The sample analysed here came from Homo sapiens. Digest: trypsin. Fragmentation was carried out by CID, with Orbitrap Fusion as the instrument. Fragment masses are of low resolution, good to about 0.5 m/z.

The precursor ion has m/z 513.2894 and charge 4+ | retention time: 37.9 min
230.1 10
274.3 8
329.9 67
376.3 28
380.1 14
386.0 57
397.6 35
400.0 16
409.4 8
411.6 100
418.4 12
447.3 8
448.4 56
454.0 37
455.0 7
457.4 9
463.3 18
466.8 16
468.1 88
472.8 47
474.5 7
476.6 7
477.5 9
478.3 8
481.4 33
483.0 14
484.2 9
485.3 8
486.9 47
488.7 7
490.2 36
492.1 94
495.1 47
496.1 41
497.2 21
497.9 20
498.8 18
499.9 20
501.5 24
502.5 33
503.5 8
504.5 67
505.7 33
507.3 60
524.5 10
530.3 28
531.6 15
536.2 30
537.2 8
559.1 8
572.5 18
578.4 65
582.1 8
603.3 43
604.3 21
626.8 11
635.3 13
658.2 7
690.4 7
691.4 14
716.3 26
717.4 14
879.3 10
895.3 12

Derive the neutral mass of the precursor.
2049.128 Da, the result of (m/z minus 1.00728) times 4.

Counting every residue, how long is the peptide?
Number of residues: 11.

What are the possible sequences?
[TMT6plex]-THSNEK[TMT6plex]PYVC[Carbamidomethyl]K[TMT6plex]
How sure: 0.99

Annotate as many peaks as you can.
468.1 b2; 578.4 b6 2+; 386.0 b6 3+; 448.4 y5 2+; 472.8 b8 3+; 505.7 b9 3+; 536.2 y2; 376.3 y1; 400.0 b5 2+ or y4 2+; 691.4 y7 2+; 635.3 y3; 418.4 y6 3+ or b7 3+; 895.3 y5; 626.8 y6 2+ or b7 2+; 559.1 b10 3+

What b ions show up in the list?
b2, b6, b8, b9 and b10.

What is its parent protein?
Zinc finger protein GLI1 (GLI1, P08151), residues 355 to 365; number of other genes with the same peptide: 1.

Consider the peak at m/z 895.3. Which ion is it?
The annotation at m/z 895.3 is y5, which stands for the last 5 residues (PYVCK), charge 1+.